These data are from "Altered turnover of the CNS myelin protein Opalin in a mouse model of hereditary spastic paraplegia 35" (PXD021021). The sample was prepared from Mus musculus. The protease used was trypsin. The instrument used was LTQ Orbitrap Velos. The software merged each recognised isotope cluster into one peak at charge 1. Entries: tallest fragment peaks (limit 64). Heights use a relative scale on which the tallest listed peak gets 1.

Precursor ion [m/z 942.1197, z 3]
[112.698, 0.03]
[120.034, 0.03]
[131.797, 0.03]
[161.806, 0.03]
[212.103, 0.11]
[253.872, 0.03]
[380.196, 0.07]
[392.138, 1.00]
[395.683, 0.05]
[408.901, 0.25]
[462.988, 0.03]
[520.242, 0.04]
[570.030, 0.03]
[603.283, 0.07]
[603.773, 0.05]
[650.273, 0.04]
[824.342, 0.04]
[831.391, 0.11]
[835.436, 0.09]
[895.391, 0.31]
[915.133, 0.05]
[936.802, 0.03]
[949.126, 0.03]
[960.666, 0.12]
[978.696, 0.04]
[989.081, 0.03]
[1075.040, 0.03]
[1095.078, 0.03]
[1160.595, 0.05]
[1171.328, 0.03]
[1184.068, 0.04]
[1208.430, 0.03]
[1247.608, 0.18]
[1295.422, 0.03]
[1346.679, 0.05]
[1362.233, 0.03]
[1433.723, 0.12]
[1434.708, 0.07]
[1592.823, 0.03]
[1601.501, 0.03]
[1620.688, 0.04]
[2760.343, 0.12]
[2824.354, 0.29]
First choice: [TMT6plex]-M[Oxidation]SGEC[Propionamide]APNVSVSVSTSHTTISGGGSR
Probability correct: 90%
Mods: a TMT 6/10/11-plex tag on the N-terminus, oxidation on M1 and propionamide on C5; Molecular formula: C110[13C]4H191N34[15N]O44S2; Precursor error: +1.5 ppm; Stretches of unproven order: M1-C5, P7-V11, T15-H17, T18-I20, S21-R26
Annotated peaks:
[112.698, 0.03] <n/a>
[120.034, 0.03] <n/a>
[131.797, 0.03] <n/a>
[161.806, 0.03] <n/a>
[212.103, 0.11] <n/a>
[253.872, 0.03] <n/a>
[380.196, 0.07] <n/a>
[392.138, 1.00] <n/a>
[395.683, 0.05] <n/a>
[408.901, 0.25] <n/a>
[462.988, 0.03] <n/a>
[520.242, 0.04] <y6>
[570.030, 0.03] <n/a>
[603.283, 0.07] <n/a>
[603.773, 0.05] <n/a>
[650.273, 0.04] <n/a>
[824.342, 0.04] <b5>
[831.391, 0.11] <b6-CH4SO>
[835.436, 0.09] <y9>
[895.391, 0.31] <b6>
[915.133, 0.05] <n/a>
[936.802, 0.03] <n/a>
[949.126, 0.03] <n/a>
[960.666, 0.12] <n/a>
[978.696, 0.04] <n/a>
[989.081, 0.03] <n/a>
[1075.040, 0.03] <n/a>
[1095.078, 0.03] <n/a>
[1160.595, 0.05] <y12>
[1171.328, 0.03] <n/a>
[1184.068, 0.04] <n/a>
[1208.430, 0.03] <n/a>
[1247.608, 0.18] <y13>
[1295.422, 0.03] <n/a>
[1346.679, 0.05] <y14>
[1362.233, 0.03] <n/a>
[1433.723, 0.12] <y15>
[1434.708, 0.07] <n/a>
[1592.823, 0.03] <n/a>
[1601.501, 0.03] <n/a>
[1620.688, 0.04] <n/a>
[2760.343, 0.12] <n/a>
[2824.354, 0.29] <p>